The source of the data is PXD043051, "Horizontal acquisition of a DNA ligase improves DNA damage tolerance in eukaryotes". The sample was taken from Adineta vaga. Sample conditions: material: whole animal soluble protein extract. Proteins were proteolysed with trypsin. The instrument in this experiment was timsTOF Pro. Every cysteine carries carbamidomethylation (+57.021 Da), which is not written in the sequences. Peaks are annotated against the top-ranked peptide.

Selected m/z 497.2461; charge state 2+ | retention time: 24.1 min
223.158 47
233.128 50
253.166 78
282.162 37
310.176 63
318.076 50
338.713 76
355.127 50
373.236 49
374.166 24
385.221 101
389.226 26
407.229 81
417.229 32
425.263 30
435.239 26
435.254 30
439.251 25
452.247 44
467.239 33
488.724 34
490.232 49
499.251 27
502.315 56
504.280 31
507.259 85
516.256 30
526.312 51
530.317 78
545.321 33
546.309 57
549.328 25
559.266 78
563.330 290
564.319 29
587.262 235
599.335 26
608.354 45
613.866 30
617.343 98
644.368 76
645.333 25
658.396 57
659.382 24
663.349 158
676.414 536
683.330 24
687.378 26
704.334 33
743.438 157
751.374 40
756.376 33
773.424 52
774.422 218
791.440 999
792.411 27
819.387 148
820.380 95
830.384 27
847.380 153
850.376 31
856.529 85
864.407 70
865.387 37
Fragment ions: 791.440 = y6, 676.414 = y5, 563.330 = y4, 587.262 = b4, 774.422 = y6-NH3, 847.380 = b6, 819.387 = a6, 385.221 = int(DIR), 407.229 = y3, 559.266 = a4, 338.713 = y5++, 310.176 = y2, 546.309 = y4-NH3, 773.424 = y6-H2O, 318.076 = b2, 545.321 = y4-H2O, 659.382 = y5-NH3
Match: (+42.01)-CDIRPYK
Reliability: confident, 99%
Modifications: acetylation on the N-terminus
Formula: C43H68N12O13S
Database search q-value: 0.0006